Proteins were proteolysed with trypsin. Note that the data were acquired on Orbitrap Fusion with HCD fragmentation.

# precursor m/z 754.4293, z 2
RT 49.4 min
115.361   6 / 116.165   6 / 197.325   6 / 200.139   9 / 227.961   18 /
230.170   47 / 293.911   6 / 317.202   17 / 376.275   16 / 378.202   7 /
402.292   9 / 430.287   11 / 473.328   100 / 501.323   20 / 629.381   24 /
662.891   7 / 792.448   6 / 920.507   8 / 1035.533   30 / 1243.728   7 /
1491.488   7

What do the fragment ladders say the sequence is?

A neutral mass of 1506.844 Da follows from the precursor at m/z 754.4293 with charge 2+.

The b series goes from the N-terminus, and its starting value is a proton (1.007):
b1 317.202: +316.195 = S with the terminal +229.16
b2 430.287: +113.085 = L/I
b3 501.323: +71.036 = A
b4 629.381: +128.058 = Q
b5 792.448: +163.067 = Y
b6 920.507: +128.059 = Q
b7 1035.533: +115.026 = D
Remainder from the last b ion to MH+ minus water: 454.31 = maybe K(+229.16) + P; order not shown

Putting the steps together: [TMT6plex]-SLAQYQD{454.31}. This is not a full sequence. Mass does not tell L from I, so L stands for either.

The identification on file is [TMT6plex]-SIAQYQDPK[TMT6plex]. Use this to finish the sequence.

The gap of 454.31 is PK[TMT6plex], calculated 454.311.
Total: 1506.845 Da calculated, 1506.844 Da from the precursor.

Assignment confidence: firm
Annotated peaks: 230.17 [cleaved tag] | 317.20 [b1] | 376.28 [y1] | 402.29 [a2] | 430.29 [b2] | 473.33 [y2] | 501.32 [b3] | 629.38 [b4] | 792.45 [b5] | 920.51 [b6] | 1035.53 [b7]